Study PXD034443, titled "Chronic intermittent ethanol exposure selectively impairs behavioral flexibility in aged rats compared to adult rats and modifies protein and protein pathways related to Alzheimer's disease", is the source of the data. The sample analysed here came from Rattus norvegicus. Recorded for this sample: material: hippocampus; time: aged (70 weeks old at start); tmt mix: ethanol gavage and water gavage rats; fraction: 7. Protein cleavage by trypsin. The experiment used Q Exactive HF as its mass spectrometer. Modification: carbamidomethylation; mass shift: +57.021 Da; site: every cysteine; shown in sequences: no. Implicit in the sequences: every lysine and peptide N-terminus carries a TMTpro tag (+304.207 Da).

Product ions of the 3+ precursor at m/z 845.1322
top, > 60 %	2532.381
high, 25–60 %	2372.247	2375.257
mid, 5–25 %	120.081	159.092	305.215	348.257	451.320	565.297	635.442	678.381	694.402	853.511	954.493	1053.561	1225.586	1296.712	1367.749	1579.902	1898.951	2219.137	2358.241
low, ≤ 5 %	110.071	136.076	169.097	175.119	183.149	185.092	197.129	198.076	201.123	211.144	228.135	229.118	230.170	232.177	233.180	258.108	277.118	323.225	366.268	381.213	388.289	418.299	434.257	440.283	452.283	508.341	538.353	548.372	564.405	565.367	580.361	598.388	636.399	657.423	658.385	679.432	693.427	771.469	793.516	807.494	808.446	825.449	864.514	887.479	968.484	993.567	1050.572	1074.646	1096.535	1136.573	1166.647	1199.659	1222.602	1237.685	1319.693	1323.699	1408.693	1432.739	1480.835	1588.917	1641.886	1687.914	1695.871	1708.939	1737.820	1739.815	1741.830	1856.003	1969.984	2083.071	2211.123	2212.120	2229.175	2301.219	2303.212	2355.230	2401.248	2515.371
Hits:
#1 EMIFEVLAPLAENDAIK with a sodium ion in place of a proton (+21.982 Da); the site is not settled - 0.90
Source protein: Rap1 GTPase-GDP dissociation stimulator 1 (Rap1gds1, A0A0G2K1D2)
Protein's organism: Rattus norvegicus
Neutral mass: 2532.375 Da
Explained peaks: F immonium 120.081; whole tag 305.215; b1 434.257; y1 451.320; y2 564.405; b2 565.297; y3 635.442; b3 678.381; b4 825.449; y5 864.514; b5 954.493; y16^2 1050.572; b6 1053.561; b7 1166.647; y8 1199.659; b8 1237.685; y9 1296.712; y10 1367.749; y11 1480.835; y12 1579.902; y13 1708.939; y14 1856.003; b14 1898.951; b15 1969.984; b16 2083.071